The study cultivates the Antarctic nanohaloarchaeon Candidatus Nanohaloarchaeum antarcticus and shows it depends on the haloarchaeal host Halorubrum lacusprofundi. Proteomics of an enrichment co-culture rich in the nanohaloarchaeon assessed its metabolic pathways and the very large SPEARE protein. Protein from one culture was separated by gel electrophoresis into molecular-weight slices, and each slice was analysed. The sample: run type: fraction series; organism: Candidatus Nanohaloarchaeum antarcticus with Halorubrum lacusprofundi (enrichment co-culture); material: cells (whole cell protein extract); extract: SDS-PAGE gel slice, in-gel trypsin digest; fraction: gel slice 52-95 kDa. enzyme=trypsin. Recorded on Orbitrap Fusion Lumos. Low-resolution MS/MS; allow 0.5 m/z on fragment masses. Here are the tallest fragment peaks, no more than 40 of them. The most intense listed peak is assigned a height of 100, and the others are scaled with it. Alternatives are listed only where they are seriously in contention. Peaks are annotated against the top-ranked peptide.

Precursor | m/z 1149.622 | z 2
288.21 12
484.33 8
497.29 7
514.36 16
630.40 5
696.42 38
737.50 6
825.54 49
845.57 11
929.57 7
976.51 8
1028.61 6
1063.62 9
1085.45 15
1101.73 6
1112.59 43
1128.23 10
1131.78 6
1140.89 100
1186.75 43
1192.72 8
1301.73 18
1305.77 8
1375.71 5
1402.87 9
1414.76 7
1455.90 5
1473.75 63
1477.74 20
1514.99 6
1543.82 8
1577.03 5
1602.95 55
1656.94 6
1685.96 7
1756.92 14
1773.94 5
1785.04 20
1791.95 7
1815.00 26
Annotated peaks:
288.21: y2+ +LR
514.36: y4+ +PE
825.54: y7+ +LVV
1186.75: y10+ +FVD
1301.73: y11+ +D
1402.87: y12+ +T
1602.95: y14+ +SL
1815.00: y16+ +PD
1085.45: y19++ +VVR
484.33: b4+
696.42: b6+ +PD
1112.59: b10+
630.40: b11++ +F
1473.75: b13+ +VD
737.50: b13++
1685.96: b15+ +LV
1785.04: b16+ +V
497.29: y4-NH3+
1455.90: b13-H2O+
1756.92: a16+
1140.89: parent-H2O++
Plausible peptides:
* EVVRPDSLTDFVDLVVPELR, probability 0.99
Mods: none | Elemental formula: C103H168N26O33 | Calculated monoisotopic mass: 2297.2267 Da | Share of listed intensity explained: 79% | Backbone bonds with an ion: 11 of 19 | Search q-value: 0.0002 | Order taken from the database: V2-R4, P5-D6, S7-L8, V12-D13, L14-V15, P17-E18, L19-R20